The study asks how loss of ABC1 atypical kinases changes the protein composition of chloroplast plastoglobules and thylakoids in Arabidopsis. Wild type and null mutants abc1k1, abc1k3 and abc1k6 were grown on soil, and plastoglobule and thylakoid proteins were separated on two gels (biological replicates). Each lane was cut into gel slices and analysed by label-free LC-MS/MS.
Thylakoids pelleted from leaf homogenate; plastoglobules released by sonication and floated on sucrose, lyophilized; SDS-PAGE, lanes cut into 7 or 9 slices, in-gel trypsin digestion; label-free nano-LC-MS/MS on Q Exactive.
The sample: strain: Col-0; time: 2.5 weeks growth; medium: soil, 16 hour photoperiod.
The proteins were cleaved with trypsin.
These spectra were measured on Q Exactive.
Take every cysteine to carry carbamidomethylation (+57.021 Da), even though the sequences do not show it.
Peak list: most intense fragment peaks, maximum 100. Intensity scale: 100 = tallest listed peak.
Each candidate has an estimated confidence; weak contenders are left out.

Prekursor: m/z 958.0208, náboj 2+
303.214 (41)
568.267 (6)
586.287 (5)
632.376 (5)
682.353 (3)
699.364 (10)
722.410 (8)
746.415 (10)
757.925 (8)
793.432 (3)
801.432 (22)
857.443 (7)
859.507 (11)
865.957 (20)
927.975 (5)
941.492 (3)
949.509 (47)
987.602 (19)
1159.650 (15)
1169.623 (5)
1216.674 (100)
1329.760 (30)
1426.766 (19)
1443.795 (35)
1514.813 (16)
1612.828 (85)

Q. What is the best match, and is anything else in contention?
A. ALESANLGGDKLNTIDKR
Estimated confidence: 0.99

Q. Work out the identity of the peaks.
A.
303.214,y2
568.267,b6-H2O
586.287,b6
632.376,y5
682.353,b7-NH3
699.364,b7
722.410,y13^2+
746.415,y6
757.925,y14^2+
801.432,y15^2+
857.443,y16-NH3^2+
859.507,y7
865.957,y16^2+
949.509,prec-NH3^2+
987.602,y8
1159.650,y10
1169.623,b12
1216.674,y11
1329.760,y12
1426.766,y13-NH3
1443.795,y13
1514.813,y14
1612.828,b16